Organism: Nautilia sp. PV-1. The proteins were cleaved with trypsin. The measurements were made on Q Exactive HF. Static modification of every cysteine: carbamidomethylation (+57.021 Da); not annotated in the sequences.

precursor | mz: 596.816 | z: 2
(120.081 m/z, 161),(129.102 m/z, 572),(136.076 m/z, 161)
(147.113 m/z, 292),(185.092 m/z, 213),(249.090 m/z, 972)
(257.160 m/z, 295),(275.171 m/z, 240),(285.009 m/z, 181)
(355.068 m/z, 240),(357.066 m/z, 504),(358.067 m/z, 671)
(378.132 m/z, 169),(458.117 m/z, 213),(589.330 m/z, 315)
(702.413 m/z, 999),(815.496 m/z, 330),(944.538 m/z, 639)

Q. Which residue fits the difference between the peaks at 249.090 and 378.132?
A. It works out to 129.042, which fits glutamate (E) (residue mass 129.043).

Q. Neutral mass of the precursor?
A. Computed: 1191.617 Da. Method: (m/z − 1.00728) × 2.

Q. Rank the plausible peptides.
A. {"M[Oxidation]TEIINSIQK": "99%"}

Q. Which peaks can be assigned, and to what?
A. 702.413 [y6], 249.090 [b2], 944.538 [y8], 129.102 [y1-H2O], 815.496 [y7], 589.330 [y5], 257.160 [y2-H2O], 147.113 [y1], 275.171 [y2], 185.092 [b2-CH4SO], 378.132 [b3]

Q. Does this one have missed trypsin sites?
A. None present.

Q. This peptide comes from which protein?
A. Fructose-1,6-bisphosphatase class 1 (fbp, B9L5J9, Nautilia profundicola), residues 1 to 10.